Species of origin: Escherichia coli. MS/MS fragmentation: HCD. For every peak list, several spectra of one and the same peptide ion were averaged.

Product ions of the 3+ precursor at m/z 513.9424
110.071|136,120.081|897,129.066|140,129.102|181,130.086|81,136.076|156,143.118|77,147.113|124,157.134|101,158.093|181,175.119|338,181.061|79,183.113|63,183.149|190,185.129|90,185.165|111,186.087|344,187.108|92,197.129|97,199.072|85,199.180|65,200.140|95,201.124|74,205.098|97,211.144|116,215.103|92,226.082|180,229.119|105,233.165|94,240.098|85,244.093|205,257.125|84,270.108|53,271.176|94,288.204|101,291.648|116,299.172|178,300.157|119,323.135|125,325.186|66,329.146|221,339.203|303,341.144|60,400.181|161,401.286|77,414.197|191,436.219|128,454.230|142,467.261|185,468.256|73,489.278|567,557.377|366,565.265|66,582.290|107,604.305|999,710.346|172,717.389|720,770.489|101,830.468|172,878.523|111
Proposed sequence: ENPLQQLLDSNLR (confidence 99%)
Theoretical neutral mass: 1538.8053 Da
Share of listed intensity explained: 52%
Cleavages seen: 10 of 12
Order taken from the database: E1-N2, S10-N11
Fragment ions:
- 175.119: y1+
- 288.204: y2+
- 489.278: y4+
- 604.305: y5+
- 717.389: y6+
- 830.468: y7+
- 244.093: b2+
- 341.144: b3+
- 454.230: b4+
- 582.290: b5+
- 710.346: b6+
- 158.093: y1-NH3+
- 271.176: y2-NH3+
- 226.082: b2-H2O+
- 323.135: b3-H2O+
- 436.219: b4-H2O+
- 565.265: b5-NH3+
- 183.149: int(PL-CO)
- 201.124: int(LD-CO)
- 211.144: int(PL)
- 229.119: int(LD)
- 257.125: int(QQ)
- 325.186: int(NPL)
- 339.203: int(PLQ)
- 467.261: int(PLQQ)